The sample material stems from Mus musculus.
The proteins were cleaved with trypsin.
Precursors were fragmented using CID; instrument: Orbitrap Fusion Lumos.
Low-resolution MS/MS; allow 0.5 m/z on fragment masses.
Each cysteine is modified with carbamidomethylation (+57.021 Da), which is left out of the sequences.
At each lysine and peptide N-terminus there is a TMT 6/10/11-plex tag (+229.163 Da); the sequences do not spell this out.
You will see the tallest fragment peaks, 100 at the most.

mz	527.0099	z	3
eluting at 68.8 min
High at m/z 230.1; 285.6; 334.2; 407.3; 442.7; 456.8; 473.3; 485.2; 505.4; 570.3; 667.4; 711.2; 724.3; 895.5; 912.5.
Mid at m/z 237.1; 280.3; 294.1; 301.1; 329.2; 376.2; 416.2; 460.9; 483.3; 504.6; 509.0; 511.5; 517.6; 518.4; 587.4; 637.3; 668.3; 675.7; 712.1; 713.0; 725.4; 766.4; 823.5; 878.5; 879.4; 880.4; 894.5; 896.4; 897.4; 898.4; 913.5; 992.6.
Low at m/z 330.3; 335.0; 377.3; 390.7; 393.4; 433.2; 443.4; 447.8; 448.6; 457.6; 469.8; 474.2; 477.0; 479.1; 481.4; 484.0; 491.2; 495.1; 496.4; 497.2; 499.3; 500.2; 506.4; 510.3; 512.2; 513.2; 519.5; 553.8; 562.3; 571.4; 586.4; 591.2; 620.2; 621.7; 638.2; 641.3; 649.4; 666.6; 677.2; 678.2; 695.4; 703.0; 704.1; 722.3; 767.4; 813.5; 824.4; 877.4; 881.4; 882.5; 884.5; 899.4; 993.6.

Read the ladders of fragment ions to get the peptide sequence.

A neutral mass of 1578.008 Da follows from the precursor at m/z 527.0099 with charge 3+.

Reading the y ions from the C-terminus, with water plus a proton (19.018) as the start:
y1 376.2: +357.2 = K(+229.16)
y2 473.3: +97.1 = P
y3 570.3: +97.0 = P
y4 667.4: +97.1 = P
y5 766.4: +99.0 = V
y6 895.5: +129.1 = E
Gap from the last y ion to MH+: 683.5 = tentatively K(+229.16) + P, after taking off the terminal +229.16, order unknown

For the b series, read from the N-terminus and start from a proton (1.007):
b1 587.4: +586.4 = K(+229.16) with the terminal +229.16
b3 813.5: +226.1 = tentatively E + P, or L/I + L/I, order unknown
b4 912.5: +99.0 = V

Joining the ladders at b 587.4 and y 895.5: 97.1 = P

Answer: the peptide is KPEVPPPK, with calculated mass 1578.011 Da.

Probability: 0.99
Fragment matches:
ion	m/z
y1	376.2
y2	473.3
y2++	237.1
y3	570.3
y3++	285.6
y4	667.4
y4++	334.2
y5	766.4
y6	895.5
b1	587.4
b1++	294.1
b3	813.5
b3++	407.3
b4	912.5
b4++	456.8
b5++	505.4
b6++	553.8
y6-NH3	878.5
b4-H2O	894.5
y1 iso1	377.3
y2 iso1	474.2
y3 iso1	571.4
y4 iso1	668.3
y5 iso1	767.4
y6 iso1	896.4
b4 iso1	913.5